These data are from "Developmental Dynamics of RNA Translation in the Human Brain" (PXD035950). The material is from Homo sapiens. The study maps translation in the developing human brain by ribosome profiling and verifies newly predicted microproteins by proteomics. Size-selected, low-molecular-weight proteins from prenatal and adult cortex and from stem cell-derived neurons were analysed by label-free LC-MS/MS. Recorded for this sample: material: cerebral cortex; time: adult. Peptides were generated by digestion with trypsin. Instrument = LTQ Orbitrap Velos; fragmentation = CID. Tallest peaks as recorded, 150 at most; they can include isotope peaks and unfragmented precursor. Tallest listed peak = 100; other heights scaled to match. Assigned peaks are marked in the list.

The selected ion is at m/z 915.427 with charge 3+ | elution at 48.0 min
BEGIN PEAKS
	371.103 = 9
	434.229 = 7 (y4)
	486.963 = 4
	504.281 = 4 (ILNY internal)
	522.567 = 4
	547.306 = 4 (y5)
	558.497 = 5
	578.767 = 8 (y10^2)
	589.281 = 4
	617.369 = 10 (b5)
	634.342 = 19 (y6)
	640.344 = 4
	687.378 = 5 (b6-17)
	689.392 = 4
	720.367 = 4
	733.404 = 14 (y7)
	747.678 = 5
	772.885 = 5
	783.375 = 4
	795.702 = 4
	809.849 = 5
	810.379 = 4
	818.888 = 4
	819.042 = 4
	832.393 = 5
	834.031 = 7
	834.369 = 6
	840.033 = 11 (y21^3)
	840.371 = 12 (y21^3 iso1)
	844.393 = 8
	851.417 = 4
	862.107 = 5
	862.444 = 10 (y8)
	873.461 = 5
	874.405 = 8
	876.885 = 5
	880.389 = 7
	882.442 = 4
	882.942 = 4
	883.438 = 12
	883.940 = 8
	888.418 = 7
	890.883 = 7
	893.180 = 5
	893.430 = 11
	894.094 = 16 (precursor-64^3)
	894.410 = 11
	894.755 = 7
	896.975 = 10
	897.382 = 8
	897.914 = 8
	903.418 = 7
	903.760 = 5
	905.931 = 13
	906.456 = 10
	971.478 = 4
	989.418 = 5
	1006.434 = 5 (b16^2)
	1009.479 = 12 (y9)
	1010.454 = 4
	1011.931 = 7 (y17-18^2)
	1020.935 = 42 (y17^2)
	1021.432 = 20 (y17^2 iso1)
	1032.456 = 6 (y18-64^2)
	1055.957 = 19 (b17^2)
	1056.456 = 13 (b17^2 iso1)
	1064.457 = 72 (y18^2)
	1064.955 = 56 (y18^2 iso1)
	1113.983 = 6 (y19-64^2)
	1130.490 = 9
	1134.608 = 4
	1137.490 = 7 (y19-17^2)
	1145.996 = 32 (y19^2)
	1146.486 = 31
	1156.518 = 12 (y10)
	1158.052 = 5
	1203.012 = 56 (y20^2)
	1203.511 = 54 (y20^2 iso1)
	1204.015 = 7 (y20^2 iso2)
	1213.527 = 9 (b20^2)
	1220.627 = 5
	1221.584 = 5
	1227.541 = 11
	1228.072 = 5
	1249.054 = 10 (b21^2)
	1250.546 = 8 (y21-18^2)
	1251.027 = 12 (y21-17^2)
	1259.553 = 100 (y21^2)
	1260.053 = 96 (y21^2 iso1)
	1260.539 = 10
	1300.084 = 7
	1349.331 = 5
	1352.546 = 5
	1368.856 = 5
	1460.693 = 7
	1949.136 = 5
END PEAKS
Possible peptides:
1) LILNYSPRDEEEEM[Oxidation]M[Oxidation]EVSLDATK - very strong
PTMs: oxidation on M14 and oxidation on M15
Calculated monoisotopic mass: 2743.2568 Da
Taxon: Homo sapiens
Measured neutral mass: 2743.259 Da